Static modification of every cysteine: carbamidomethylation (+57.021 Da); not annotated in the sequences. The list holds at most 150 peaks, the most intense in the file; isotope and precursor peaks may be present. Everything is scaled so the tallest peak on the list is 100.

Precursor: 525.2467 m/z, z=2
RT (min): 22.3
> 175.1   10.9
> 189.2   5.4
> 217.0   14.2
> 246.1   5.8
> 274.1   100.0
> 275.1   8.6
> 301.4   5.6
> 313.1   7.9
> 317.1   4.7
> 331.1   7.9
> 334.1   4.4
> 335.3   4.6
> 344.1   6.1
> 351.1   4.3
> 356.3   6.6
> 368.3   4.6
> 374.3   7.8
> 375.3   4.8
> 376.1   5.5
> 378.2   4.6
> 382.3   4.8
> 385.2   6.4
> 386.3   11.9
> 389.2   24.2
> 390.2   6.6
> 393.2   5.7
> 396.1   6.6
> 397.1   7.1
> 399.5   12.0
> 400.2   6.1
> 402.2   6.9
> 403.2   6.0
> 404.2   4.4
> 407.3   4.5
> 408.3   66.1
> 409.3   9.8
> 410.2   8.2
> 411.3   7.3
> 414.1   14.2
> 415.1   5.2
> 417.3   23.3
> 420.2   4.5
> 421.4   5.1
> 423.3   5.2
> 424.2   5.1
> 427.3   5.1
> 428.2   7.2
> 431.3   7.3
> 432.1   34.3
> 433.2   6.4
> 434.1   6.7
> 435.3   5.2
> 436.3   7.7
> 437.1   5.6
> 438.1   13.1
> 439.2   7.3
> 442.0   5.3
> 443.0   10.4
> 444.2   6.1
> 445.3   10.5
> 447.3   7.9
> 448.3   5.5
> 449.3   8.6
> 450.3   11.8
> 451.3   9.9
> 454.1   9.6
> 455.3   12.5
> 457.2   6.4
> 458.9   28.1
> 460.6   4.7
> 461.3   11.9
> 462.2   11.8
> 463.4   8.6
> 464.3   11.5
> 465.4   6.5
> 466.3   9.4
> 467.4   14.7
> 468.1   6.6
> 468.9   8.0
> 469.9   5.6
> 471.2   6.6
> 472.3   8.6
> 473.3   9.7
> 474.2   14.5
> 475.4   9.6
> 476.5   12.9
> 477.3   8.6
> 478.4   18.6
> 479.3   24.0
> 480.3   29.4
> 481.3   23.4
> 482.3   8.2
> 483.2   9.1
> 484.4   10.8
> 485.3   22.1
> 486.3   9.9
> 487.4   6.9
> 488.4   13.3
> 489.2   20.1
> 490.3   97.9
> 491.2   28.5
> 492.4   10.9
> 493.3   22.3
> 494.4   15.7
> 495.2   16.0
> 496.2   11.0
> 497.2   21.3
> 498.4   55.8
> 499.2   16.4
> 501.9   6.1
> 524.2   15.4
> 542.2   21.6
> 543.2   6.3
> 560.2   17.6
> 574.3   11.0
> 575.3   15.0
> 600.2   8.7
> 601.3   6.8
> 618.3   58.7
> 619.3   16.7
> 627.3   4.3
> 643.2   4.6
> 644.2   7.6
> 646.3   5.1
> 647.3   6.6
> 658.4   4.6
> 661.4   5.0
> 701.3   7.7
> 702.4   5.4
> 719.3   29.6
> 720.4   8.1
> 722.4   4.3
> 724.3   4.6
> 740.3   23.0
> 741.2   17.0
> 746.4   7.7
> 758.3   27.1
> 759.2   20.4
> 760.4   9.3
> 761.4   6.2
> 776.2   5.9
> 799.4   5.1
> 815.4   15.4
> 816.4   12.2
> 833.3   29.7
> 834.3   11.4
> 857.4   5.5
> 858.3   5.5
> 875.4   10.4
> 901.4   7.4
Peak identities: 175.1: y1; 274.1: y2; 389.2: y3; 490.3: y4; 618.3: y5; 719.3: y6; 833.3: y7; 417.3: y7++; 217.0: b2; 331.1: b3; 432.1: b4; 560.2: b5; 776.2: b7; 875.4: b8; 701.3: y6-H2O; 408.3: y7-H2O++; 313.1: b3-H2O; 414.1: b4-H2O; 643.2: b6-H2O; 644.2: b6-NH3; 857.4: b8-H2O; 858.3: b8-NH3; 390.2: y3 iso1; 433.2: b4 iso1; 491.2: y4 iso1; 619.3: y5 iso1; 720.4: y6 iso1; 834.3: y7 iso1
Best hit: DTNTQTDVR (99%)
Modifications: none
Chemical formula: C40H68N14O19
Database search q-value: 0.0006
From protein: T-complex protein 1 subunit delta (TCDM_09015, V5AR01)
Observed mass: 1048.479 Da

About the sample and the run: organism=Trypanosoma cruzi Dm28c. Peptides were generated by digestion with trypsin. Spectrometer: LTQ Orbitrap XL ETD. Low-resolution MS/MS; allow 0.5 m/z on fragment masses.